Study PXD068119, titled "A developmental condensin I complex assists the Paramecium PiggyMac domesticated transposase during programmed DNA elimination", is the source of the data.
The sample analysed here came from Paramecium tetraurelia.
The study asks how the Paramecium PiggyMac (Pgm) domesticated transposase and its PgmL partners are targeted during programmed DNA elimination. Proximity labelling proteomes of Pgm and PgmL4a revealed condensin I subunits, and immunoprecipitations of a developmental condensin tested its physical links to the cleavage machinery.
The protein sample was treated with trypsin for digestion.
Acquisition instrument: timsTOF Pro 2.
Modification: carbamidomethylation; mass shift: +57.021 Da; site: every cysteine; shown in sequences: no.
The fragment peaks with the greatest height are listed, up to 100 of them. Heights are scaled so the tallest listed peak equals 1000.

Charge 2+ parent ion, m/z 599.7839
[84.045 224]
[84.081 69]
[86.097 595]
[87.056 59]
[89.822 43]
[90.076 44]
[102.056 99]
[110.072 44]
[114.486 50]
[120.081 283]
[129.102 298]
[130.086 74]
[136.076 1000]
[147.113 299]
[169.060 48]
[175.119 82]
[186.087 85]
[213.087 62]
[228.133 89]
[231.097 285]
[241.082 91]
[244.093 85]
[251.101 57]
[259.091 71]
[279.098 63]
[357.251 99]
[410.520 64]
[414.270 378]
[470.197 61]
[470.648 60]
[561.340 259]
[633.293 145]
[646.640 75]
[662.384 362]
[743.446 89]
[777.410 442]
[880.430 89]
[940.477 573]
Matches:
* EEYDTFGPIK	near certain
Molecular formula: C55H79N11O19; Calculated monoisotopic mass: 1197.5554 Da; Intensity explained: 82%; Bonds covered: 7 of 9; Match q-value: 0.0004; Organism: Paramecium tetraurelia; Measured neutral mass: 1197.553 Da; Order not fixed by the main ion series: P8-I9
Peak identities: Imm-E-H2O = 84.045 | Imm-K-NH3 = 84.081 | Imm-L/I = 86.097 | a(1) = 102.056 | Imm-F = 120.081 | y(1)-H2O = 129.102 | y(1)-NH3 = 130.086 | Imm-Y = 136.076 | y(1) = 147.113 | a(2) = 231.097 | b(2)-H2O = 241.082 | YD-CO internal = 251.101 | b(2) = 259.091 | YD internal = 279.098 | y(3) = 357.251 | y(4) = 414.270 | y(5) = 561.340 | y(6) = 662.384 | y(7) = 777.410 | y(8) = 940.477